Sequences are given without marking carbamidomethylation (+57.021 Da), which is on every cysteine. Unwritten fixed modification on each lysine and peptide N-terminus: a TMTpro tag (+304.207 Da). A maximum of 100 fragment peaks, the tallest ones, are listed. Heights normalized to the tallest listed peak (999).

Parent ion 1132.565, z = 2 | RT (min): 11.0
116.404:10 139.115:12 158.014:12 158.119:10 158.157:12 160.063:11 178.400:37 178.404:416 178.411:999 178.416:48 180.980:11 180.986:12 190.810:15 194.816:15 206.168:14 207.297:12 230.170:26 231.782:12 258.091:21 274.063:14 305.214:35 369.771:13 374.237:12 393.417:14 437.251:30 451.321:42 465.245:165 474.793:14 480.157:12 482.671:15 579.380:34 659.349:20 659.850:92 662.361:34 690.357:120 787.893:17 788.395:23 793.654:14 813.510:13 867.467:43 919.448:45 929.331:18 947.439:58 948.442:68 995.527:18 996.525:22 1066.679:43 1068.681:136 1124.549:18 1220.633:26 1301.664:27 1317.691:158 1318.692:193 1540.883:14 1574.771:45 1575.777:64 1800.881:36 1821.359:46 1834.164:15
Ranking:
* CPQPCPPQQCQQK, 99%
Modifications: only the fixed ones | Chemical formula: C82[13C]14H156N24[15N]4O28S3 | Calculated monoisotopic mass: 2263.1157 Da | Matched intensity: 36% | Bond coverage: 8 of 12 | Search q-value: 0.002 | Measured neutral mass: 2263.115 Da
Peak labels: intact tag 305.214; a1 437.251; y1 451.321; b1 465.245; y2 579.380; y8++ 659.349; a3 662.361; b3 690.357; y10++ 787.893; y10++ isotope 788.395; y4 867.467; a5 919.448; b5 947.439; b5 isotope 948.442; y5 995.527; y5 isotope 996.525; y7 1220.633; y8 1317.691; y8 isotope 1318.692; y10 1574.771; y10 isotope 1575.777

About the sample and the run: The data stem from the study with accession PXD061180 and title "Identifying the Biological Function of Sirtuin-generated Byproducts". The biological source of the sample is Homo sapiens. Recorded for this sample: strain: HCT116; material: cell lysate; extract: soluble fraction after 48-58 °C heat gradient; multiplexed treatments: water control, O-acetyl-ADP-ribose, ADP-ribose, nicotinamide, NAD, AMP (1 mM each). Proteins were subjected to digestion with trypsin. The spectra come from Orbitrap Fusion Lumos, and fragmentation was by HCD.